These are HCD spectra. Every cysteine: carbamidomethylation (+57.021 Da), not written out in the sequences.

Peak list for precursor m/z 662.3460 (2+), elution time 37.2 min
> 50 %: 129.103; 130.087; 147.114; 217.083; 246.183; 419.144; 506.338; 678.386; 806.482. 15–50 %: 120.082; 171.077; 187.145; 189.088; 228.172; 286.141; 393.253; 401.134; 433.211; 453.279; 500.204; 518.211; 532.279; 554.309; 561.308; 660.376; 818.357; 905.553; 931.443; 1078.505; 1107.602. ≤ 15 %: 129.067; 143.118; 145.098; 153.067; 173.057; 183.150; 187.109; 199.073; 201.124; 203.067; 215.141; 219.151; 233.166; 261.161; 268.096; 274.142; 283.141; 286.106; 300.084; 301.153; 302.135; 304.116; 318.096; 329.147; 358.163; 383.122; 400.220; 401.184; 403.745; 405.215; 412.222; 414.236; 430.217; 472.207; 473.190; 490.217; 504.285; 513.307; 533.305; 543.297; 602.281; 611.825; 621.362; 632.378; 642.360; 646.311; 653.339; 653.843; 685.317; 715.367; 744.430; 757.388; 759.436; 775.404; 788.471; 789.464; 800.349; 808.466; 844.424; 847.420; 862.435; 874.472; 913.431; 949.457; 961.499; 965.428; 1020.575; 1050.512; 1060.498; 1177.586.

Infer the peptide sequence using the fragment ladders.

Charge 2+ and m/z 662.3460 put the neutral mass of the precursor at 1322.677 Da.

Take water plus a proton (19.018) as the start and read the y series from the C-terminus:
y1 147.114: +128.096 = K
y2 246.183: +99.069 = V
y3 393.253: +147.070 = F
y4 506.338: +113.085 = L/I
y5 621.362: +115.024 = D
y6 678.386: +57.024 = G
y7 806.482: +128.096 = K
y8 905.553: +99.071 = V
y9 1020.575: +115.022 = D
y10 1107.602: +87.027 = S
MH+ minus the last y ion: 216.08 = a gap consistent with D + T, or E + S

The b ions, taken from the N-terminus, build up from a proton (1.007):
b2 217.083: +216.076 = a gap consistent with D + T, or E + S
b3 304.116: +87.033 = S
b4 419.144: +115.028 = D
b5 518.211: +99.067 = V
b6 646.311: +128.100 = K
b8 818.357: +172.046 = a gap consistent with D + G
b9 931.443: +113.086 = L/I
b10 1078.505: +147.062 = F
b11 1177.586: +99.081 = V
MH+ - H2O - last b ion: 128.09 = K

Sequence with mass gaps: <gap 216.076>SDVKGDLFVK. Mass does not tell L from I, so L stands for either.

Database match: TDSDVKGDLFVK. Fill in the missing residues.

216.076: TD, 216.075 by calculation
Peptide mass: 1322.672 Da (calculated).

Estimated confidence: 0.99
Peak labels:
120.082 immonium F
129.103 y1-H2O
130.087 y1-NH3
147.114 y1
173.057 GD internal
189.088 a2
199.073 b2-H2O
203.067 DS internal
217.083 b2
228.172 y2-H2O
233.166 LF-CO internal
246.183 y2
261.161 LF internal
286.106 b3-H2O
286.141 GDL internal
300.084 DSD-H2O internal
301.153 KGD internal
302.135 SDV internal
304.116 b3
318.096 DSD internal
393.253 y3
400.220 DVKG internal
401.134 b4-H2O
403.745 y7(2+)
414.236 KGDL internal
419.144 b4
433.211 GDLF internal
453.279 y8(2+)
490.217 a5
500.204 b5-H2O
506.338 y4
518.211 b5
554.309 y10(2+)
611.825 y11(2+)
621.362 y5
646.311 b6
653.339 prec-H2O(2+)
660.376 y6-H2O
678.386 y6
685.317 b7-H2O
788.471 y7-H2O
789.464 y7-NH3
800.349 b8-H2O
806.482 y7
818.357 b8
905.553 y8
913.431 b9-H2O
931.443 b9
1020.575 y9
1050.512 a10
1060.498 b10-H2O
1078.505 b10
1107.602 y10
1177.586 b11